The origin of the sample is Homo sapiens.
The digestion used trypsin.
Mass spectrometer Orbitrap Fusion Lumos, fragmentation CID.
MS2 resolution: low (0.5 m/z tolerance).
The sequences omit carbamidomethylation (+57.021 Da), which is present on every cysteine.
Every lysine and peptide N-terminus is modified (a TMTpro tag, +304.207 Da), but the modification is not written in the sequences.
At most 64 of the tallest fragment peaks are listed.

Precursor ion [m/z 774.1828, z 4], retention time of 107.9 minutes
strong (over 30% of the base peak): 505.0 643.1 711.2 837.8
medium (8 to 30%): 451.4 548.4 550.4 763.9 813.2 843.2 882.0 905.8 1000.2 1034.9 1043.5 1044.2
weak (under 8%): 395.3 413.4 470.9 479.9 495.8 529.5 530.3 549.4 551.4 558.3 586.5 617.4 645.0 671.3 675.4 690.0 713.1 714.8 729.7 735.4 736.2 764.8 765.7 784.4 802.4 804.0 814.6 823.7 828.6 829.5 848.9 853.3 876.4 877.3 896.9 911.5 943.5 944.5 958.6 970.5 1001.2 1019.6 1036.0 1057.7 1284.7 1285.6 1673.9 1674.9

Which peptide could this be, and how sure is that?
LAADPSVVNLGQGFPDISPPTYVK - high, 99%

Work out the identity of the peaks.
451.4: y1
505.0: y6^2+
548.4: y7^2+
550.4: y2
551.4: y2 isotope
643.1: b10^2+
675.4: b4
711.2: y10^2+
735.4: b12^2+
763.9: b13^2+
804.0: y12-18^2+
813.2: y12^2+
814.6: y4
828.6: b14-18^2+
837.8: b14^2+
905.8: y14^2+
911.5: y5
943.5: b16^2+
958.6: b7
1000.2: b17^2+
1034.9: b18-18^2+
1043.5: b18^2+
1057.7: b8
1284.7: b10
1673.9: b14
1674.9: b14 isotope

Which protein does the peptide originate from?
Kynurenine--oxoglutarate transaminase 3 (KYAT3, Q6YP21), residues 59 to 82.

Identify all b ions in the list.
b4, b7, b8, b10, b12, b13, b14, b16, b17 and b18.

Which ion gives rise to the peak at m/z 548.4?
For m/z 548.4, the assignment is y7^2+: the last 7 residues (SPPTYVK), charge 2+.